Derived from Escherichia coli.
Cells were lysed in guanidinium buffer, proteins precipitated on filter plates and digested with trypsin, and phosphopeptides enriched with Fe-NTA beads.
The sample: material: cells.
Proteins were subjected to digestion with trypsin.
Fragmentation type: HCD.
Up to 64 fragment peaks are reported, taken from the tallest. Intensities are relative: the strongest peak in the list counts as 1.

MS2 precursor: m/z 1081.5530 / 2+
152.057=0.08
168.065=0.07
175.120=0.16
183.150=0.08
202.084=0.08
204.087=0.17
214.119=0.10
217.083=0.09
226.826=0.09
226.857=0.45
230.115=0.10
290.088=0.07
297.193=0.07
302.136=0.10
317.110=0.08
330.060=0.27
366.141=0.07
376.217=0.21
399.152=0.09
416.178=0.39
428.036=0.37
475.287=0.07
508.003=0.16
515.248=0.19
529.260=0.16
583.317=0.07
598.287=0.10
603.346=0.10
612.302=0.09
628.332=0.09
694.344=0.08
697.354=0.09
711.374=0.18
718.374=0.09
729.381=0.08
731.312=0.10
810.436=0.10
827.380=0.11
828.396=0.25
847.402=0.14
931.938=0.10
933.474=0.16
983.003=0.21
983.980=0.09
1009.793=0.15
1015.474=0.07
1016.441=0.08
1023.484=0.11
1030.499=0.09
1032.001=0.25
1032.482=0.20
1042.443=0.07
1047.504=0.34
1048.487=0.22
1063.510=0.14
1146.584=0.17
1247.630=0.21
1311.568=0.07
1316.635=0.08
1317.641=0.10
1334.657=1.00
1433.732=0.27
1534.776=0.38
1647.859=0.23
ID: VNSDVLTVSTVNSQDQVTQK
Certainty: 99%
Alternatives: -
PTMs: none
Cleavages seen: 14 of 19
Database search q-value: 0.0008
Source protein: DNA-binding protein Fis (fis, P0A6R5)
Organism: Escherichia coli
Precursor neutral mass: 2161.091 Da
Peak identities:
152.057=0.08 <none>
168.065=0.07 <none>
175.120=0.16 <none>
183.150=0.08 <none>
202.084=0.08 <internal NS>
204.087=0.17 <none>
214.119=0.10 <b2>
217.083=0.09 <none>
226.826=0.09 <none>
226.857=0.45 <none>
230.115=0.10 <internal TQ>
290.088=0.07 <none>
297.193=0.07 <none>
302.136=0.10 <internal SDV>
317.110=0.08 <internal NSD>
330.060=0.27 <none>
366.141=0.07 <none>
376.217=0.21 <y3>
399.152=0.09 <b4-NH3>
416.178=0.39 <b4>
428.036=0.37 <none>
475.287=0.07 <y4>
508.003=0.16 <none>
515.248=0.19 <b5>
529.260=0.16 <none>
583.317=0.07 <none>
598.287=0.10 <none>
603.346=0.10 <y5>
612.302=0.09 <none>
628.332=0.09 <b6>
694.344=0.08 <none>
697.354=0.09 <none>
711.374=0.18 <b7-H2O>
718.374=0.09 <y6>
729.381=0.08 <b7>
731.312=0.10 <none>
810.436=0.10 <b8-H2O>
827.380=0.11 <none>
828.396=0.25 <none>
847.402=0.14 <none>
931.938=0.10 <none>
933.474=0.16 <y8>
983.003=0.21 <none>
983.980=0.09 <none>
1009.793=0.15 <none>
1015.474=0.07 <none>
1016.441=0.08 <none>
1023.484=0.11 <none>
1030.499=0.09 <none>
1032.001=0.25 <none>
1032.482=0.20 <none>
1042.443=0.07 <none>
1047.504=0.34 <y9>
1048.487=0.22 <none>
1063.510=0.14 <none>
1146.584=0.17 <y10>
1247.630=0.21 <y11>
1311.568=0.07 <none>
1316.635=0.08 <y12-H2O>
1317.641=0.10 <y12-NH3>
1334.657=1.00 <y12>
1433.732=0.27 <y13>
1534.776=0.38 <y14>
1647.859=0.23 <y15>